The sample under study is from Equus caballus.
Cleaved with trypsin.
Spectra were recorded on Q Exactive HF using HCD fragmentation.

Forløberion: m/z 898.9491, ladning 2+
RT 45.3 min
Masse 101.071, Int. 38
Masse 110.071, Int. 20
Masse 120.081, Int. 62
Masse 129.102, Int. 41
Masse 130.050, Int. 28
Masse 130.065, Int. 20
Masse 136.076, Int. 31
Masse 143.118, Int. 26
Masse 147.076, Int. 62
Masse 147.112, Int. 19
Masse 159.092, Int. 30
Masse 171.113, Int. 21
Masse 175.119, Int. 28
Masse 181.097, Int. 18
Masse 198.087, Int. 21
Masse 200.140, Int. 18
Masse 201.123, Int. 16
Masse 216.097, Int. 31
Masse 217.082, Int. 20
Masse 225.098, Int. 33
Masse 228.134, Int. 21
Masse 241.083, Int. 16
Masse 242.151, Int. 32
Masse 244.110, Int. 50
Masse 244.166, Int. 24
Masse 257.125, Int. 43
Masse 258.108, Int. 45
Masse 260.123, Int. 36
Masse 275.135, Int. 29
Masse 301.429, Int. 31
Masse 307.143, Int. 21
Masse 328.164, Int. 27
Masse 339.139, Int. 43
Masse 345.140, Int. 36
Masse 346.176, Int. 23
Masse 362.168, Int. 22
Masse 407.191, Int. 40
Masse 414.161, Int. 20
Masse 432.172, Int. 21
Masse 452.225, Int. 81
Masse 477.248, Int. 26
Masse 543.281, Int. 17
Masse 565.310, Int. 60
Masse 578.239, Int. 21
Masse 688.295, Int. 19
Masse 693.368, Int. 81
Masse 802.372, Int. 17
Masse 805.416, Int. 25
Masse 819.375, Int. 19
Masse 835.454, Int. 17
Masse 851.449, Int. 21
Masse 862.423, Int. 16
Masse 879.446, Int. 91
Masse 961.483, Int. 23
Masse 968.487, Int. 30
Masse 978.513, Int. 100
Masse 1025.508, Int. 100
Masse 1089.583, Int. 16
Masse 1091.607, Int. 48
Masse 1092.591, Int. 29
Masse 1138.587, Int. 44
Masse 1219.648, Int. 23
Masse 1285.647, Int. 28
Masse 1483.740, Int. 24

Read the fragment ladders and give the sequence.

Neutral precursor mass: 1795.884 Da, from m/z 898.9491 at charge 2+.

Starting from water plus a proton (19.018), the y series reads from the C-terminus:
y1 147.076: +128.058 = Q
y2 275.135: +128.059 = Q
y3 362.168: +87.033 = S
y5 578.239: +216.071 = perhaps D + T, or E + S (order unknown)
y7 819.375: +241.136 = perhaps L/I + Q (order unknown)
Last y -> MH+ (whole peptide): 977.52 = an unread stretch

b series | from N-terminus | start H+ (1.007):
b2 225.098: +224.091 = perhaps H + S (order unknown)
b3 339.139: +114.041 = N
b4 452.225: +113.086 = L/I
b5 565.310: +113.085 = L/I
b6 693.368: +128.058 = Q
b7 879.446: +186.078 = W
b8 978.513: +99.067 = V
b9 1091.607: +113.094 = L/I
b10 1219.648: +128.041 = Q

Combined: {224.091}NLLQWVLQ{216.071}SQQ. These steps give only the mass of each gap. I and L are not distinguished.

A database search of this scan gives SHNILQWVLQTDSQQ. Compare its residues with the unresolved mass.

Gap 224.091 -> SH (224.091)
Gap 216.071 -> TD (216.075)
The whole peptide comes to 1795.885 Da, against 1795.884 measured.

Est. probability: 99%
What each peak is: imm. Q = 101.071, imm. H = 110.071, y1-NH3 = 130.050, y1 = 147.076, imm. W = 159.092, int. SQ-H2O = 198.087, int. NI-CO = 200.140, int. SQ = 216.097, int. TD = 217.082, b2 = 225.098, int. NI = 228.134, int. LQ = 242.151, y2-H2O = 257.125, y2-NH3 = 258.108, y2 = 275.135, b3 = 339.139, y3-NH3 = 345.140, y3 = 362.168, int. QTDS = 432.172, b4 = 452.225, b5 = 565.310, y5 = 578.239, y6-H2O = 688.295, b6 = 693.368, y7 = 819.375, a7 = 851.449, b7-NH3 = 862.423, b7 = 879.446, b8-NH3 = 961.483, b8 = 978.513, b9 = 1091.607, b10 = 1219.648